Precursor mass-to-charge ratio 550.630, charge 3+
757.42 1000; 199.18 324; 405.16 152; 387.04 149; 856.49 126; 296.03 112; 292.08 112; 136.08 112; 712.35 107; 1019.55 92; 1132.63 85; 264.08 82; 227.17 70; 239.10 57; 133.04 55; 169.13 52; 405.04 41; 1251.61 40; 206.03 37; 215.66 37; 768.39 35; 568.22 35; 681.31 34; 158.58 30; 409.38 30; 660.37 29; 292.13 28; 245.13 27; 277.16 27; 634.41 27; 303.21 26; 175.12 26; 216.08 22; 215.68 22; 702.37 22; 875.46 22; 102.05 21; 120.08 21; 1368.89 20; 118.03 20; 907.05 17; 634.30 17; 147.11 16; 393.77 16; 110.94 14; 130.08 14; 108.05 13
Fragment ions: 175.12 (y1), 303.21 (y2), 660.37 (y5), 757.42 (y6), 856.49 (y7), 1019.55 (y8), 1132.63 (y9), 712.35 (y11++), 227.17 (b2), 199.18 (a2), 245.13 (int(ML)), 264.08 (int(C(cam)M-CO)), 292.08 (int(C(cam)M)), 405.16 (int(LC(cam)M)), 568.22 (int(C(cam)MLY)), 102.05 (Imm-E), 133.04 (Imm-C(cam)), 136.08 (Imm-Y)
Leading candidate: ILC(cam)MLYVPVEEKR
Reliability: firm
PTMs: carbamidomethylation on C3
Molecular formula: C74H124N18O20S2
Calculated mass: 1648.8681 Da
Species: Homo sapiens
Observed mass: 1648.868 Da
Residues whose order the peaks leave open: C3-M4, V9-E11

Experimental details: Taxon: Homo sapiens. Sample conditions: strain: HCT116; material: cells; treatment: DSP crosslinking; extract: immunoprecipitation, on-bead tryptic digest. Digested with trypsin. For these measurements the instrument was Q Exactive Plus. Multiply charged fragments may be listed at their singly charged m/z, since the data were charge-deconvoluted.